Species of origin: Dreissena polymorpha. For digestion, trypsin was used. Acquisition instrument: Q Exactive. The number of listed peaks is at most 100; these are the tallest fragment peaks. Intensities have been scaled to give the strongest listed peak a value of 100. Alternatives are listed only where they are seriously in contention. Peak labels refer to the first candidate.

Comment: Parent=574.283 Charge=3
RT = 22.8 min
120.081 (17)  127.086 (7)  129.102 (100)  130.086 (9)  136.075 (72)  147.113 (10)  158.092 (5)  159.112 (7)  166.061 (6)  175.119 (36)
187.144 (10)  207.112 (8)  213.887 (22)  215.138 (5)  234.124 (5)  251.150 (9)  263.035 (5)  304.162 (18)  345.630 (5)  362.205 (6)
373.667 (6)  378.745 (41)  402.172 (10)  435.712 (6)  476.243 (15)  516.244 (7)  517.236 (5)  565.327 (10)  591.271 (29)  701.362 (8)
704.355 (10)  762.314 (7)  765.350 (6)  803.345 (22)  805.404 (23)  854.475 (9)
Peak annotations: 147.113 = y1 +K, 362.205 = y3 +SQ, 476.243 = y4 +N, 591.271 = y5 +D, 704.355 = y6 +L, 805.404 = y7 +T, 251.150 = b2 +IH, 373.667 = b6++, 803.345 = b7 +G, 402.172 = b7++, 129.102 = y1-H2O, 130.086 = y1-NH3
Shortlist:
#1 IHQHDDGLTLDNSQK [high, 99%]
PTMs: none
Formula: C71H113N23O27
Monoisotopic mass: 1719.8176 Da
Intensity explained: 43%
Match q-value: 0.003
Source protein: Uncharacterized protein (DPMN_165453, A0A9D4EZP8)
Organism: Dreissena polymorpha
Order not fixed by the main ion series: I1-H2, Q3-D6, S13-Q14